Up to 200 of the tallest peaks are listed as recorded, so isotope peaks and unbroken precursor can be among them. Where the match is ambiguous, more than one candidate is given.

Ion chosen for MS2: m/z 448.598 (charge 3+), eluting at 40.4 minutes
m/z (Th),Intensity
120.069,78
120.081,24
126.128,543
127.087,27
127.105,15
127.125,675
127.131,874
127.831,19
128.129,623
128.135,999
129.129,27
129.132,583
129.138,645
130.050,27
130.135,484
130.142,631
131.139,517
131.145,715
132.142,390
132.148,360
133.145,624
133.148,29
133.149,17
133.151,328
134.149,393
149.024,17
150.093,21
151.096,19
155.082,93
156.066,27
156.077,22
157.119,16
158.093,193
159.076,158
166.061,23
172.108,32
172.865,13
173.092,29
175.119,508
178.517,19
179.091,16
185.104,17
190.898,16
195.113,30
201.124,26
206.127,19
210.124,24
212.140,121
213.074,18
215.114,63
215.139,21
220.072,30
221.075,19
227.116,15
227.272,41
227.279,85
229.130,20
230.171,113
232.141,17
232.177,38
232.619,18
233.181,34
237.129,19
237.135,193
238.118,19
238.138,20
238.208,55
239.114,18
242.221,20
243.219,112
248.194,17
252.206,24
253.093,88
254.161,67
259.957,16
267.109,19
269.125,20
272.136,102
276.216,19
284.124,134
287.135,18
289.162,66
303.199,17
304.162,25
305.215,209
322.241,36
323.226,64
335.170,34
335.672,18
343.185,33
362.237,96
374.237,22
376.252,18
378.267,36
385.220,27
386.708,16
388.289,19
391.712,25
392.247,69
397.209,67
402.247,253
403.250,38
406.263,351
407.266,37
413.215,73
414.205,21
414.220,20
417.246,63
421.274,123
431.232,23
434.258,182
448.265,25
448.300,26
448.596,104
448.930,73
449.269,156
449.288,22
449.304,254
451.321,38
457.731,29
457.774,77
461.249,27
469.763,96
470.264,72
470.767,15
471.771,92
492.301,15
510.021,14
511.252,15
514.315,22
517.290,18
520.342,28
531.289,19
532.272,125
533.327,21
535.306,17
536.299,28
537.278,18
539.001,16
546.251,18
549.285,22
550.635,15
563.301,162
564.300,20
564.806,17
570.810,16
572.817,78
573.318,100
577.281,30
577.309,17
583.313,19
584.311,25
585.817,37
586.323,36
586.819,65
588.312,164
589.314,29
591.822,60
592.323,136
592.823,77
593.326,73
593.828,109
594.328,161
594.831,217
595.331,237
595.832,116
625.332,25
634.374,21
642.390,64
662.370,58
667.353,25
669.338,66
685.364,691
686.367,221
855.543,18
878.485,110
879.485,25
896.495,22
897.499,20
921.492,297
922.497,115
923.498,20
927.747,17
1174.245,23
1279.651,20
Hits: {"[+304.2071]-TPRPGELGGR": "99%"}
Modifications: a TMTpro tag on the N-terminus
Theoretical neutral mass: 1342.7642 Da
Matched intensity: 68%
Cleavages seen: 8 of 9
From protein: Peptide-N(4)-(N-acetyl-beta-glucosaminyl)asparagine amidase (Ngly1, Q5XI55)
Protein positions: 446-455
Protein's organism: Rattus norvegicus
Precursor neutral mass: 1342.772 Da
Residues whose order the peaks leave open: P2-R3
Fragment matches: 128.135: reporter ion | 127.131: reporter ion | 131.145: reporter ion | 685.364: y_7 | 127.125: reporter ion | 129.138: reporter ion | 130.142: reporter ion | 133.145: reporter ion | 128.129: reporter ion | 129.132: reporter ion | 126.128: reporter ion | 131.139: reporter ion | 175.119: y_1 | 130.135: reporter ion | 134.149: reporter ion | 132.142: reporter ion | 132.148: reporter ion | 406.263: b_1 | 133.151: reporter ion | 921.492: y_9-NH3 | 402.247: y_4 | 686.367: y_7 iso1 | 305.215: intact tag | 158.093: y_1-NH3 | 588.312: y_6 | 284.124: internal PGE | 922.497: y_9-NH3 iso1 | 448.596: parent+++ | 272.136: y_3-NH3 | 469.763: y_9++ | 471.771: b_6++ | 448.930: parent+++ iso1 | 470.264: y_9++ iso1 | 397.209: internal PGEL | 289.162: y_3 | 642.390: b_3-NH3 | 215.114: y_2-NH3 | 403.250: y_4 iso1 | 407.266: b_1 iso1 | 378.267: a_1 | 343.185: y_7++ | 589.314: y_6 iso1 | 133.148: reporter ion | 385.220: y_4-NH3 | 461.249: y_9-NH3++ | 129.129: reporter ion | 667.353: y_7-H2O | 923.498: y_9-NH3 iso2 | 531.289: y_5 | 537.278: internal PRPGE | 133.149: reporter ion | 232.141: y_2 | 511.252: internal PGELGG | 470.767: y_9++ iso2

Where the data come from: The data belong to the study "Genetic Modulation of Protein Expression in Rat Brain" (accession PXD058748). This one is from Rattus norvegicus. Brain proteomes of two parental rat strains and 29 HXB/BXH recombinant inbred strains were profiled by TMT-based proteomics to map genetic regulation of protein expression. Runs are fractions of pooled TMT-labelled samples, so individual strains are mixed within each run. The sample: material: whole brain. Digestion was done with trypsin. Fragmentation by HCD; spectra measured on Orbitrap Fusion.